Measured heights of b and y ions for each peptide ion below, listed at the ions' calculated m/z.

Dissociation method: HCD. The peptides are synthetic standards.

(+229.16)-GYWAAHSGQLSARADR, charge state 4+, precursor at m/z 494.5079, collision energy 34
productMz=778.409, I=270, annotation=b5
productMz=763.385, I=20, annotation=y14^2
productMz=707.371, I=310, annotation=b4
productMz=670.345, I=70, annotation=y13^2
productMz=650.835, I=10, annotation=b10^2
productMz=636.334, I=210, annotation=b3
productMz=634.826, I=180, annotation=y12^2
productMz=600.971, I=40, annotation=b15^3
productMz=599.308, I=370, annotation=y11^2
productMz=594.293, I=60, annotation=b9^2
productMz=530.778, I=1000, annotation=y10^2
productMz=501.753, I=40, annotation=b7^2
productMz=487.262, I=300, annotation=y9^2
productMz=458.237, I=60, annotation=b6^2
productMz=450.255, I=150, annotation=b2
productMz=447.232, I=20, annotation=y13^3
productMz=423.553, I=60, annotation=y12^3
productMz=399.874, I=310, annotation=y11^3
productMz=394.722, I=10, annotation=y7^2
productMz=361.183, I=30, annotation=y3
productMz=287.192, I=20, annotation=b1
productMz=175.119, I=220, annotation=y1

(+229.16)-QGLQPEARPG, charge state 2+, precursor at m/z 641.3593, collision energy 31
productMz=953.525, I=60, annotation=b7
productMz=924.490, I=310, annotation=y9
productMz=882.488, I=580, annotation=b6
productMz=867.468, I=50, annotation=y8
productMz=754.384, I=100, annotation=y7
productMz=753.446, I=20, annotation=b5
productMz=656.393, I=540, annotation=b4
productMz=626.326, I=260, annotation=y6
productMz=603.843, I=40, annotation=b9^2
productMz=555.317, I=1000, annotation=b8^2
productMz=528.334, I=160, annotation=b3
productMz=415.250, I=80, annotation=b2
productMz=400.230, I=670, annotation=y4
productMz=358.229, I=240, annotation=b1
productMz=329.193, I=30, annotation=y3
productMz=173.092, I=200, annotation=y2

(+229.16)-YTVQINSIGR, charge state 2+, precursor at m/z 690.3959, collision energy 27
productMz=1205.673, I=262, annotation=b9
productMz=1148.651, I=131, annotation=b8
productMz=1035.567, I=312, annotation=b7
productMz=987.558, I=1000, annotation=y9
productMz=948.535, I=229, annotation=b6
productMz=886.510, I=361, annotation=y8
productMz=834.492, I=328, annotation=b5
productMz=787.442, I=328, annotation=y7
productMz=721.408, I=590, annotation=b4
productMz=659.383, I=229, annotation=y6
productMz=593.350, I=361, annotation=b3
productMz=546.299, I=148, annotation=y5
productMz=494.281, I=328, annotation=b2
productMz=432.257, I=82, annotation=y4
productMz=393.234, I=721, annotation=b1
productMz=345.224, I=66, annotation=y3
productMz=232.140, I=115, annotation=y2
productMz=175.119, I=394, annotation=y1

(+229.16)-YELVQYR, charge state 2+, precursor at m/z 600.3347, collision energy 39
productMz=862.487, I=240, annotation=b5
productMz=807.436, I=150, annotation=y6
productMz=734.429, I=480, annotation=b4
productMz=678.393, I=250, annotation=y5
productMz=635.360, I=900, annotation=b3
productMz=565.309, I=100, annotation=y4
productMz=522.276, I=730, annotation=b2
productMz=466.241, I=90, annotation=y3
productMz=393.234, I=260, annotation=b1
productMz=338.182, I=160, annotation=y2
productMz=175.119, I=1000, annotation=y1

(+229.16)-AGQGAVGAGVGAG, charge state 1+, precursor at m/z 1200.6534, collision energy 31
productMz=1125.621, I=190, annotation=b12
productMz=1054.584, I=210, annotation=b11
productMz=997.563, I=490, annotation=b10
productMz=900.453, I=20, annotation=y12
productMz=898.494, I=610, annotation=b9
productMz=841.473, I=540, annotation=b8
productMz=770.436, I=500, annotation=b7
productMz=715.373, I=10, annotation=y10
productMz=713.414, I=940, annotation=b6
productMz=614.346, I=1000, annotation=b5
productMz=587.315, I=30, annotation=y8
productMz=543.309, I=280, annotation=b4
productMz=488.246, I=40, annotation=y7
productMz=486.287, I=330, annotation=b3
productMz=431.225, I=10, annotation=y6
productMz=360.188, I=10, annotation=y5
productMz=358.229, I=110, annotation=b2
productMz=303.166, I=20, annotation=y4
productMz=301.207, I=160, annotation=b1

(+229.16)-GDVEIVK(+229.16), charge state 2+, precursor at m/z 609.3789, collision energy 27
productMz=931.566, I=50, annotation=y6
productMz=842.482, I=310, annotation=b6
productMz=816.539, I=470, annotation=y5
productMz=743.414, I=350, annotation=b5
productMz=717.471, I=260, annotation=y4
productMz=630.330, I=580, annotation=b4
productMz=588.428, I=390, annotation=y3
productMz=501.287, I=230, annotation=b3
productMz=475.344, I=330, annotation=y2
productMz=402.219, I=1000, annotation=b2
productMz=376.276, I=700, annotation=y1
productMz=287.192, I=100, annotation=b1

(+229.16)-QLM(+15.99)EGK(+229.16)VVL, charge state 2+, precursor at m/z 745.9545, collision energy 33
productMz=1133.680, I=120, annotation=y8
productMz=1020.596, I=80, annotation=y7
productMz=873.561, I=120, annotation=y6
productMz=804.412, I=20, annotation=b5
productMz=747.391, I=130, annotation=b4
productMz=744.518, I=320, annotation=y5
productMz=687.497, I=40, annotation=y4
productMz=680.407, I=1000, annotation=b8^2
productMz=630.873, I=680, annotation=b7^2
productMz=618.348, I=70, annotation=b3
productMz=581.339, I=300, annotation=b6^2
productMz=567.344, I=30, annotation=y8^2
productMz=471.313, I=350, annotation=b2
productMz=358.229, I=640, annotation=b1
productMz=330.239, I=200, annotation=y3
productMz=231.170, I=40, annotation=y2

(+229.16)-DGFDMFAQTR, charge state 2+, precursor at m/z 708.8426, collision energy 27
productMz=1141.519, I=250, annotation=b8
productMz=1072.488, I=750, annotation=y9
productMz=1013.460, I=250, annotation=b7
productMz=942.423, I=250, annotation=b6
productMz=795.354, I=250, annotation=b5
productMz=753.371, I=1000, annotation=y6
productMz=664.314, I=1000, annotation=b4
productMz=345.197, I=750, annotation=b1
productMz=175.119, I=500, annotation=y1

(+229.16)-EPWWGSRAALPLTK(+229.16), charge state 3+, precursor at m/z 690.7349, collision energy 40
productMz=1711.984, I=10, annotation=y13
productMz=1428.852, I=20, annotation=y11
productMz=1383.737, I=40, annotation=b10
productMz=1199.616, I=20, annotation=b8
productMz=972.478, I=60, annotation=b6
productMz=942.619, I=100, annotation=y7
productMz=885.446, I=110, annotation=b5
productMz=871.581, I=80, annotation=y6
productMz=856.496, I=700, annotation=y13^2
productMz=828.424, I=200, annotation=b4
productMz=807.970, I=70, annotation=y12^2
productMz=797.441, I=50, annotation=b12^2
productMz=740.899, I=40, annotation=b11^2
productMz=714.930, I=100, annotation=y11^2
productMz=692.372, I=100, annotation=b10^2
productMz=687.460, I=1000, annotation=y4
productMz=642.345, I=280, annotation=b3
productMz=635.830, I=110, annotation=b9^2
productMz=621.890, I=30, annotation=y10^2
productMz=600.312, I=40, annotation=b8^2
productMz=593.379, I=20, annotation=y9^2
productMz=590.407, I=170, annotation=y3
productMz=564.793, I=140, annotation=b7^2
productMz=549.863, I=20, annotation=y8^2
productMz=477.323, I=450, annotation=y2
productMz=456.266, I=90, annotation=b2
productMz=376.276, I=430, annotation=y1
productMz=359.213, I=930, annotation=b1
productMz=344.234, I=60, annotation=y4^2

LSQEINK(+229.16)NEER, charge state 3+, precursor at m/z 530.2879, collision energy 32
productMz=738.386, I=1000, annotation=y10^2
productMz=694.870, I=660, annotation=y9^2
productMz=630.841, I=620, annotation=y8^2
productMz=571.309, I=20, annotation=b5
productMz=566.320, I=470, annotation=y7^2
productMz=547.247, I=70, annotation=y4
productMz=509.778, I=420, annotation=y6^2
productMz=452.756, I=70, annotation=y5^2
productMz=433.204, I=20, annotation=y3
productMz=329.182, I=20, annotation=b3
productMz=304.162, I=100, annotation=y2
productMz=201.123, I=120, annotation=b2
productMz=175.119, I=100, annotation=y1

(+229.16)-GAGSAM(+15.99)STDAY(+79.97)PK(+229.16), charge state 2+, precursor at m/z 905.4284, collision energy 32
productMz=1337.528, I=160, annotation=b11
productMz=1308.574, I=30, annotation=y9
productMz=1237.537, I=40, annotation=y8
productMz=1094.499, I=80, annotation=b10
productMz=1090.502, I=80, annotation=y7
productMz=1023.461, I=340, annotation=b9
productMz=1003.470, I=60, annotation=y6
productMz=908.435, I=60, annotation=b8
productMz=902.422, I=120, annotation=y5
productMz=807.387, I=40, annotation=b7
productMz=787.395, I=700, annotation=y4
productMz=720.355, I=90, annotation=b6
productMz=716.358, I=110, annotation=y3
productMz=573.319, I=160, annotation=b5
productMz=502.282, I=170, annotation=b4
productMz=473.328, I=1000, annotation=y2
productMz=415.250, I=90, annotation=b3
productMz=376.276, I=100, annotation=y1
productMz=358.229, I=150, annotation=b2
productMz=287.192, I=80, annotation=b1